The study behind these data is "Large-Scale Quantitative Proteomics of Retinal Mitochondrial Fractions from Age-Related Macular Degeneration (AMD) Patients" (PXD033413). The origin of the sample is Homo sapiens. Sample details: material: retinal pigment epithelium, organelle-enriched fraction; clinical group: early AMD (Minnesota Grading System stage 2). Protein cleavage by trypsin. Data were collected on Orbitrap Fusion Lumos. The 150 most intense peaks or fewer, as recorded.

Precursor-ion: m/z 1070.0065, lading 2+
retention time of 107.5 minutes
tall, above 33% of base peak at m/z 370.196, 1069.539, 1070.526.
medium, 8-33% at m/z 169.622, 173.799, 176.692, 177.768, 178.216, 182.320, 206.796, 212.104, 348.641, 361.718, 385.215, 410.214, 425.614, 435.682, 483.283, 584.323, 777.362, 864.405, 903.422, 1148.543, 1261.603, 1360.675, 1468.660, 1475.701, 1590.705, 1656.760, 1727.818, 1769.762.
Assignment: (fo)-DLLLTSSYLSDSGSTGEHTK (low)
Precursor neutral mass: 2137.998 Da
Explained peaks: 385.22 [y3+] | 903.42 [y9+] | 1468.66 [y14+] | 1656.76 [y16+] | 370.20 [b3+] | 483.28 [b4+] | 584.32 [b5+]